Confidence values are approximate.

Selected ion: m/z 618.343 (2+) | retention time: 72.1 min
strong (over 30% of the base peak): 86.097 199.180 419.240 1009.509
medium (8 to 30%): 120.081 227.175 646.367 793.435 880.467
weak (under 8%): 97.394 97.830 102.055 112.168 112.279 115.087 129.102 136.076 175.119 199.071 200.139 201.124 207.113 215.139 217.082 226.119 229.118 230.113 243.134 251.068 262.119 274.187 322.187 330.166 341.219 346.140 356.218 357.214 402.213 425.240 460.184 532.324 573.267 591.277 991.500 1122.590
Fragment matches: 175.119 -> y1; 322.187 -> y2; 419.240 -> y3; 532.324 -> y4; 646.367 -> y5; 793.435 -> y6; 880.467 -> y7; 1009.509 -> y8; 1122.590 -> y9; 227.175 -> b2; 356.218 -> b3; 402.213 -> y3-NH3; 991.500 -> y8-H2O; 425.240 -> b4-H2O; 199.180 -> a2; 199.071 -> internal-ES-H2O; 215.139 -> internal-IE-CO; 217.082 -> internal-ES; 243.134 -> internal-IE; 262.119 -> internal-FN; 330.166 -> internal-IES; 86.097 -> L/I immonium; 102.055 -> E immonium; 120.081 -> F immonium
Proposed sequence: LIESFNIPFR
Estimated confidence: very strong
Mods: none | Chemical formula: C59H90N14O15 | Share of listed intensity explained: 92% | Bond coverage: 9 of 9 | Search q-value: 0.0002 | Protein match: NADP-dependent oxidoreductase domain-containing protein (PLOB_00034679, A0ABN8P1L6) | Position in protein: 284-293 | Organism: Porites lobata | Neutral mass: 1234.671 Da | Order not fixed by the main ion series: none

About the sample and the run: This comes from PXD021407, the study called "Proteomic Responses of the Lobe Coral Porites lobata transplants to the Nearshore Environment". Organism of origin: Porites lobata. Sample conditions: material: coral fragment; extract: host S9 post-mitochondrial protein fraction, tryptic digest. The sample was digested using trypsin. Instrument: Q Exactive; fragmentation: HCD.